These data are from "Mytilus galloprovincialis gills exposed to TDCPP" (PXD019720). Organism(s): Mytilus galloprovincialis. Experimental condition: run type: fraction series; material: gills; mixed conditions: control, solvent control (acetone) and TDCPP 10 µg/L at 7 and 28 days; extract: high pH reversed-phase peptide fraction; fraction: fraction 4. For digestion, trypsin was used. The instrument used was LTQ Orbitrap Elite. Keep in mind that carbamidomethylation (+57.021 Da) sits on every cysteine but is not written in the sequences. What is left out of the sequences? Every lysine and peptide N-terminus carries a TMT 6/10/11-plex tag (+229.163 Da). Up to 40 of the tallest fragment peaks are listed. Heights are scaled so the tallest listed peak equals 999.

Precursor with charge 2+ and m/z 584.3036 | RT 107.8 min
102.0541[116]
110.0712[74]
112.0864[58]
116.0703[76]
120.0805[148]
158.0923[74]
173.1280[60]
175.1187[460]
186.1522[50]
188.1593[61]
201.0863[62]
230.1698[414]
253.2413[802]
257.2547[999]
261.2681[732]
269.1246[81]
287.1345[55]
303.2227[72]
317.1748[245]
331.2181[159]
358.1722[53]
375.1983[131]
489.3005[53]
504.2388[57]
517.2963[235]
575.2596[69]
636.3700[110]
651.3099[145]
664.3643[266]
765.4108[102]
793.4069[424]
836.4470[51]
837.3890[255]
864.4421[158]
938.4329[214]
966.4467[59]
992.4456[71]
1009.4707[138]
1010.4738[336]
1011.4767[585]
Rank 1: TWFEAER - almost certain, 99%
Modifications: only the fixed ones; Molecular formula: C51[13C]4H79N12[15N]O15; Precursor mass error: +0.3 ppm; Explained intensity: 43%; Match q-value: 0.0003; From protein: C-type lectin domain-containing protein (MGAL_10B066371, A0A8B6DQ42); Protein positions: 68-74; Taxon: Mytilus galloprovincialis; Measured neutral mass: 1166.593 Da; Residues the ladder does not order: none
Matched peaks:
175.12,y1
793.41,b4
230.17,intact tag
664.36,b3
837.39,y6
517.30,b2
331.22,b1
864.44,b5
120.08,Imm-F
651.31,y5
375.20,y3
102.05,Imm-E
636.37,a3
765.41,a4
158.09,y1-NH3
303.22,a1
112.09,Imm-R-NH3
504.24,y4
287.13,y2-NH3
489.30,a2
358.17,y3-NH3
836.45,a5